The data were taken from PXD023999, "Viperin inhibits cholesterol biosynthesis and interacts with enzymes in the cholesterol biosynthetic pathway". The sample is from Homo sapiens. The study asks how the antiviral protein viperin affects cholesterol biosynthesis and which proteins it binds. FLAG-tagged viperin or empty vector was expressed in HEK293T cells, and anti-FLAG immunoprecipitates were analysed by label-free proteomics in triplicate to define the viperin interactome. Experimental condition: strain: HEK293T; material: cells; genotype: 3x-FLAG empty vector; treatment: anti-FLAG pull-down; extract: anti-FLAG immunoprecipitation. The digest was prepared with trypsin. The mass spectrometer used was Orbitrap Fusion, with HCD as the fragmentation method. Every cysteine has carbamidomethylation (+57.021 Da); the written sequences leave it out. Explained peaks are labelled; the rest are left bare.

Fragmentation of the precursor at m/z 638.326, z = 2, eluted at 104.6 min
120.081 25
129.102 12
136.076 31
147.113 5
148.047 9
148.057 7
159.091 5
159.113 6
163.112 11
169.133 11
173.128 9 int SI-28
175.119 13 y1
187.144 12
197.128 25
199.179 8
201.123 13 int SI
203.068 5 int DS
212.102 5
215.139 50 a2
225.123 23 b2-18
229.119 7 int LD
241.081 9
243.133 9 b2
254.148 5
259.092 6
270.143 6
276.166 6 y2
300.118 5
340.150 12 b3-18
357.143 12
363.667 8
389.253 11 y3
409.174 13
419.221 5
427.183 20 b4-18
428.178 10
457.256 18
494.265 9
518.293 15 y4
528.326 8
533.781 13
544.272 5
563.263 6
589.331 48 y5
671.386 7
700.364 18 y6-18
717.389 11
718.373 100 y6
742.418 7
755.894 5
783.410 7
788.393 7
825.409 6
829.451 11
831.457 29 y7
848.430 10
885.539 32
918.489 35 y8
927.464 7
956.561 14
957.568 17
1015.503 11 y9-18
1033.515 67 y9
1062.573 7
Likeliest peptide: ELDSIEAELTR
ID confidence: 0.99
Other candidates: -
PTMs: none
Elemental formula: C53H90N14O22
Cleavages seen: 9 of 10
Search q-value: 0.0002
Protein: HAUS augmin-like complex subunit 1 (HAUS1, Q96CS2)
Species: Homo sapiens